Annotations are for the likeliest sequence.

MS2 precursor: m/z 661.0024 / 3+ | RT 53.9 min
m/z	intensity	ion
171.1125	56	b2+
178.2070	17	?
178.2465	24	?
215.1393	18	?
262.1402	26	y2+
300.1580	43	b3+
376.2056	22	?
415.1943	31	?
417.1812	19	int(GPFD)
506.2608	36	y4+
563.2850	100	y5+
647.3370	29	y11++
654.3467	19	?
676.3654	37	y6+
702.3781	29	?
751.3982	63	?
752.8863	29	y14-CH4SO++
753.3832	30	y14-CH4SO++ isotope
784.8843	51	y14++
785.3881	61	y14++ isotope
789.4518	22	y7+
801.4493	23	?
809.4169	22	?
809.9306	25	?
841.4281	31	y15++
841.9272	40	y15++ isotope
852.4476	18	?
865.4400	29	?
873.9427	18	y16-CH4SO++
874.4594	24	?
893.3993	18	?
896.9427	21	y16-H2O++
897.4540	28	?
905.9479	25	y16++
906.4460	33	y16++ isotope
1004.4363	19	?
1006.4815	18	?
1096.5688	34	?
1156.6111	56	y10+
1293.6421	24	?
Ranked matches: {"GLEIGM[Oxidation]AHGYFLIGPFDK": 0.99}
Monoisotopic mass: 1979.9815 Da | Precursor mass error: +1.9 ppm | Intensity explained: 60% | Cleavages seen: 10 of 17 | Neutral mass: 1979.985 Da

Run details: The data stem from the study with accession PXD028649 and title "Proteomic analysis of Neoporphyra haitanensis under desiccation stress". organism=Pyropia haitanensis. Conditions of this sample: material: thalli; treatment: desiccation to 5% relative water content. The protease here was trypsin. Instrument: Orbitrap Fusion Lumos (fragmentation by HCD).